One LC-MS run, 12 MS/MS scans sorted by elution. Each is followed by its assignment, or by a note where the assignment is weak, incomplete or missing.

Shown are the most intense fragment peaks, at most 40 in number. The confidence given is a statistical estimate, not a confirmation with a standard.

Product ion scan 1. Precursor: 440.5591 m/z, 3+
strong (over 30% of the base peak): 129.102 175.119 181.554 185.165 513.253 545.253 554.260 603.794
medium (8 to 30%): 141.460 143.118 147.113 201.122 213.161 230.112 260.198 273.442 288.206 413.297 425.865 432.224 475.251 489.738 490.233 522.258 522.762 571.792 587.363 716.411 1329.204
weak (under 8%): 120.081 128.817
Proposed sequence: LVEDM(ox)ENK(cam)IR 70%
Measured neutral mass: 1318.655 Da
Ions assigned: {"a2": 185.165, "y8^2+": 554.260, "y8-H2O^2+": 545.253, "y9^2+": 603.794, "y1": 175.119, "y7^2+": 489.738, "b2": 213.161, "y8-CH4SO^2+ 13C": 522.762, "y2": 288.206, "y6^2+": 432.224, "y8-CH4SO^2+": 522.258, "y9-CH4SO^2+": 571.792, "y5": 716.411, "y4": 587.363}

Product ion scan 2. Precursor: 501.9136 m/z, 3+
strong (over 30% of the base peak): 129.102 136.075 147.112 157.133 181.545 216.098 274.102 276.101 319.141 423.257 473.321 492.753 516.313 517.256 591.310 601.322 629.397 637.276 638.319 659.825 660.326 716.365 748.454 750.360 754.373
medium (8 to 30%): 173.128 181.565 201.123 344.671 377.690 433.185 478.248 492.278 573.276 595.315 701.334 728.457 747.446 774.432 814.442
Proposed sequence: REM(ox)FGLYGQTTGK 85%
Elemental formula: C65H102N18O21S
Theoretical neutral mass: 1502.7188 Da
Bonds covered: 5 of 12
Protein match: Small COPII coat GTPase SAR1B (Sar1b, Q9CQC9)
Measured neutral mass: 1502.719 Da
Residues the ladder does not order: R1-M3, F4-G5, G8-G12
Ions assigned: {"b6": 750.360, "y6": 591.310, "y7": 754.373, "b5": 637.276, "Imm-Y": 136.075, "y1-H2O": 129.102, "y1": 147.112, "y5-NH3": 517.256, "b5^2+": 319.141, "b3": 433.185, "y7^2+": 377.690, "b5-CH4SO": 573.276}

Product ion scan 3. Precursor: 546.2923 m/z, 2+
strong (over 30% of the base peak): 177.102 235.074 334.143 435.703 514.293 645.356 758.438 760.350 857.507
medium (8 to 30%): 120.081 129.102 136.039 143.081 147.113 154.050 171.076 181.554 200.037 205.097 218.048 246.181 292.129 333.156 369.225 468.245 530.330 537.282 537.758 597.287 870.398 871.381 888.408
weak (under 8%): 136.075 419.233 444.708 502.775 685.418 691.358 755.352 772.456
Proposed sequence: SM(ox)VIDNGIVK 99%
Elemental formula: C46H82N12O16S
Theoretical neutral mass: 1090.5692 Da
Bonds covered: 7 of 9
Protein match: Peroxiredoxin-5, mitochondrial (Prdx5, P99029)
Measured neutral mass: 1090.570 Da
Residues the ladder does not order: N6-I8
Ions assigned: {"y8": 857.507, "b2": 235.074, "y7": 758.438, "b3": 334.143, "precursor-CH4SO^2+": 514.293, "y6": 645.356, "b2-CH4SO": 171.076, "y1": 147.113, "y1-H2O": 129.102, "y2": 246.181, "y5": 530.330, "precursor-H2O^2+": 537.282, "y9^2+": 502.775}

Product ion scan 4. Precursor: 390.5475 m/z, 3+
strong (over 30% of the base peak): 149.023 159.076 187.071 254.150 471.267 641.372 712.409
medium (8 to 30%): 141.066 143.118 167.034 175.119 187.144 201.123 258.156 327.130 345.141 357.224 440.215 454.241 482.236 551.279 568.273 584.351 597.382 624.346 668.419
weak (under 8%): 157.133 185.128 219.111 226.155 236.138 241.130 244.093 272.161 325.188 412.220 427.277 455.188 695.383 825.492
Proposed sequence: SEAGLAGAPARAV 85%
Elemental formula: C49H84N16O17
Theoretical neutral mass: 1168.6200 Da
Bonds covered: 4 of 12
Protein match: AP-3 complex subunit sigma-1 (Ap3s1, Q9DCR2)
Measured neutral mass: 1168.621 Da
Residues the ladder does not order: S1-G4, A8-V13
Ions assigned: {"y7": 641.372, "y8": 712.409, "b4-H2O": 327.130, "b5-H2O": 440.215, "b7-H2O": 568.273, "b4": 345.141, "y6": 584.351, "y7-NH3": 624.346, "y9": 825.492, "y8-NH3": 695.383}

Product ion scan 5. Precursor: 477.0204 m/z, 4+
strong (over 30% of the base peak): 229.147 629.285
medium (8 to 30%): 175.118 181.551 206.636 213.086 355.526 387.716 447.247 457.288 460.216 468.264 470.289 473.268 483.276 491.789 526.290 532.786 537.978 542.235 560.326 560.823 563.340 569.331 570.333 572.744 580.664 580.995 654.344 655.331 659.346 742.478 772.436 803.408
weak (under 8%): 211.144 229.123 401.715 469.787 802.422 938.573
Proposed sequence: FQEHIIQAPK(cam)PVEAIK 25%; or FQEHIIQAPKPVE(cam)AIK 10%
The fragments leave the site open.
Measured neutral mass: 1904.052 Da
Ions assigned, assuming the first: {"b9^2+": 532.786, "y10-NH3^2+": 560.823, "b4": 542.235, "b5": 655.331, "y10-H2O^2+": 560.326, "y10^2+": 569.331, "y8^2+": 469.787, "y8": 938.573}

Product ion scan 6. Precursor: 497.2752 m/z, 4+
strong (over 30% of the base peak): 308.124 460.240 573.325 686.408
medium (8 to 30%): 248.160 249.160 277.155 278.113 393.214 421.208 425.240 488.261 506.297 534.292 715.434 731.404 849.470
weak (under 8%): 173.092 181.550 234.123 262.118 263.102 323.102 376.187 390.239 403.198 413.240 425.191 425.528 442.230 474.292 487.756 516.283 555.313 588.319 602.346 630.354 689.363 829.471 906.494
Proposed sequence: AEIVPVTTTVLDDK(cam)GDKK 20%; or AEIVPVTTTVLDD(cam)KGDKK 5%; or AEIVPVTTTVLD(cam)DKGDKK 5%
The fragments leave the site open.
Measured neutral mass: 1985.072 Da
Ions assigned, assuming the first: {"y8^2+": 488.261, "y12^2+": 689.363, "y10^2+": 588.319, "b4": 413.240, "y3": 390.239, "a2": 173.092}

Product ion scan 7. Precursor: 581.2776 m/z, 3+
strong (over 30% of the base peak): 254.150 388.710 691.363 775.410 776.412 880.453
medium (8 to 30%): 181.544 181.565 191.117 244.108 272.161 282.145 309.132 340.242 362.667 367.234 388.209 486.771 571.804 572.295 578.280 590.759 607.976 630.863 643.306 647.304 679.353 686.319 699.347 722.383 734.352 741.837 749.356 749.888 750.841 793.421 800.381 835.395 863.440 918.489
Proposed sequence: AAVEWFDGK(cam)DFQGSK 20%; or AAVEWFDGKD(cam)FQGSK 10%; or AAVEWFD(cam)GKDFQGSK 5%
The fragments leave the site open.
Measured neutral mass: 1740.811 Da
Ions assigned, assuming the first: {"y11^2+": 686.319, "y12^2+": 750.841, "y13^2+": 800.381, "y12-H2O^2+": 741.837}

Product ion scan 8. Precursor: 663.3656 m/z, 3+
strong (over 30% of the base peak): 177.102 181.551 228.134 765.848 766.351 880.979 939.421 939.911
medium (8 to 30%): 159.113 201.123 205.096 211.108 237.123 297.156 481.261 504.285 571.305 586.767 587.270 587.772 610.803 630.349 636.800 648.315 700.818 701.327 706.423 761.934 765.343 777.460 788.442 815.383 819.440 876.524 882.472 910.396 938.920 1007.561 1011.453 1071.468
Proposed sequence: VQGGALEESQLVAGVAFK(cam)K 35%
Measured neutral mass: 1987.075 Da
Ions assigned: {"y17^2+": 880.979, "b2": 228.134, "y7": 777.460, "y6": 706.423, "y8": 876.524, "b2-NH3": 211.108, "y14^2+": 788.442}

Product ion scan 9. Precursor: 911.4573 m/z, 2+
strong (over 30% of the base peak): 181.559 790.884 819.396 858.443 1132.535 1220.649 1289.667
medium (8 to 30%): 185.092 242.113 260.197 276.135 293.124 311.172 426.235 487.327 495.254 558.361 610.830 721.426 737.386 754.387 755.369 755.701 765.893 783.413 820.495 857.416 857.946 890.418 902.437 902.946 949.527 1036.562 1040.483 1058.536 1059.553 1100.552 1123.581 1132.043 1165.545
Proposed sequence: ALGP(ox)SC(cam)PSSEVYANLIK 75%
Measured neutral mass: 1820.900 Da
Ions assigned: {"y11": 1220.649, "y15^2+": 819.396, "y14^2+": 790.884, "y8": 949.527, "y6": 721.426, "precursor-NH3^2+": 902.946, "y11^2+": 610.830, "y4": 487.327, "y9": 1036.562, "y10": 1123.581, "y5": 558.361, "precursor-H2O^2+": 902.437, "y7": 820.495, "y2": 260.197, "int PS": 185.092}

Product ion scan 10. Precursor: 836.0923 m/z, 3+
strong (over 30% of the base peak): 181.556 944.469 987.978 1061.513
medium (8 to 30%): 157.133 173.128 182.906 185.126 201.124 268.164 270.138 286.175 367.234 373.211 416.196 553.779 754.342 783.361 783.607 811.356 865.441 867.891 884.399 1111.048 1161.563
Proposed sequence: AITVFSPDGHLFQVEYAQE(cam)AVK 30%
Measured neutral mass: 2505.255 Da
Ions assigned: {"y18^2+": 1061.513, "y17^2+": 987.978, "y16^2+": 944.469, "y20^2+": 1161.563, "b4-H2O": 367.234, "a2": 157.133, "int TV-CO": 173.128, "b3-H2O": 268.164, "y7": 865.441, "b3": 286.175, "int TV": 201.124, "y19^2+": 1111.048, "b2": 185.126}

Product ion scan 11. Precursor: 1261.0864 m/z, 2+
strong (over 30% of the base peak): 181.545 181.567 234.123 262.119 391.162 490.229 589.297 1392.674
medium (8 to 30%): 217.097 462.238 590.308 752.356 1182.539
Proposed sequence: (cam)-GFEVVYM(ox)TEPIDEYC(cam)VQQLK 40%
Measured neutral mass: 2520.158 Da
Ions assigned: {"b4": 490.229, "b3": 391.162, "y11": 1392.674, "b5": 589.297, "b2": 262.119, "a2": 234.123, "b6": 752.356, "y9": 1182.539}

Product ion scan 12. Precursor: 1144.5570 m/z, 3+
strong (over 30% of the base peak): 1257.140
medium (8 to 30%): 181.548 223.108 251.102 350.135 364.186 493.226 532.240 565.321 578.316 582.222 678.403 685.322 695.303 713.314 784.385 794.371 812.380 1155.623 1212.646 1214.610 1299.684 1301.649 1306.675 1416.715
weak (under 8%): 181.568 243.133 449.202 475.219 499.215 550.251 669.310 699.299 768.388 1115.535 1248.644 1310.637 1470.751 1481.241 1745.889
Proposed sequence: SYIEGYVPSQADVAVFEAVSGPPPADLC(cam)H(ox)ALR 10%; or SYIEGYVP(ox)SQADVAVFEAVSGPPPADLC(cam)HALR 5%; or SYIEGYVPSQADVAVFEAVSGP(ox)PPADLC(cam)HALR 5%; or SYIEGYVPSQADVAVFEAVSGPP(ox)PADLC(cam)HALR 5%
The fragments leave the site open.
Measured neutral mass: 3430.649 Da
Ions assigned, assuming the first: {"b2": 251.102, "b6": 713.314, "b6-H2O": 695.303, "b3": 364.186, "b5-H2O": 532.240, "a2": 223.108, "b7": 812.380, "y12-H2O": 1301.649, "b7-H2O": 794.371, "a6": 685.322, "a7": 784.385, "b4": 493.226, "int EGY": 350.135, "y6-NH3": 768.388, "int EGYV": 449.202, "b4-H2O": 475.219, "y25^2+": 1310.637, "b5": 550.251, "int PSQAD": 499.215}

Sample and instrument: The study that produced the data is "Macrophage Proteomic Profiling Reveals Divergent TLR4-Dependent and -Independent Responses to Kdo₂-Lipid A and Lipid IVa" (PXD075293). Species: Mus musculus. Conditions of this sample: strain: immortalized bone-marrow-derived macrophages (iBMDM); material: cells; genotype: wild type; treatment: Pam3CSK4 priming then transfected Kdo2-lipid A (double stimulation); time: 6 h priming then 24 h transfection. The protein sample was treated with trypsin for digestion. Precursors were fragmented using HCD; instrument: LTQ Orbitrap Elite.